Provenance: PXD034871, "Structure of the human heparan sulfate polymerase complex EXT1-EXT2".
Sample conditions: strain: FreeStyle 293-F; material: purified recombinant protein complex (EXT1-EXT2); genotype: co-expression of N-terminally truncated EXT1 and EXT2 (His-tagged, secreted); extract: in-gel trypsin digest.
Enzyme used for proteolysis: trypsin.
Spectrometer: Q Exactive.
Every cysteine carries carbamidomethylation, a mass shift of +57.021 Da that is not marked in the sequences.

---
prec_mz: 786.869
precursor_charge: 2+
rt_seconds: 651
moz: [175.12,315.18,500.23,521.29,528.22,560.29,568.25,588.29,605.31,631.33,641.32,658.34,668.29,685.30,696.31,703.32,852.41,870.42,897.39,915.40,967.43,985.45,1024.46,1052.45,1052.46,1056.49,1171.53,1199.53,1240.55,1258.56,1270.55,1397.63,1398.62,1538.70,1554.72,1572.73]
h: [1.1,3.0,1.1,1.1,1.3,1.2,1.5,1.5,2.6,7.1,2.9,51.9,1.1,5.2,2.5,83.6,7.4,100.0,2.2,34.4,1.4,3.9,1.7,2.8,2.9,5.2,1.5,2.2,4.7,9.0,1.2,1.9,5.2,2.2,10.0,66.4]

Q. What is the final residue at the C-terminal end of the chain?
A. The residue is arginine (R).

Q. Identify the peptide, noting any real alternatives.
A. ASRW(ox)ADPDHFAQR [fairly confident, 90%]

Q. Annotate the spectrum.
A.
175.12: y1
521.29: y4
658.34: y5
870.42: y7
985.45: y8
1056.49: y9
1258.56: y10
315.18: b3
588.29: b5
703.32: b6
915.40: b8
1052.45: b9
1199.53: b10
1270.55: b11
1398.62: b12
641.32: y5-17
852.41: y7-18
967.43: y8-18
1240.55: y10-18
1397.63: y11-17
500.23: b4-17
685.30: b6-18
560.29: a5
1024.46: a9
1171.53: a10
1572.73: parent
568.25: internal PDHFA
696.31: internal PDHFAQ

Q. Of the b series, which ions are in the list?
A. b3, b5, b6, b8, b9, b10, b11 and b12.

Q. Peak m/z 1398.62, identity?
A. mz=1398.62; ion=b12; description=the first 12 residues (ASRWADPDHFAQ), charge 1+

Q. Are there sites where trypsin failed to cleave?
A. 1 (after R3).

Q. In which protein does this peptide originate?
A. Exostosin-1 (EXT1, Q16394), residues 689 to 701.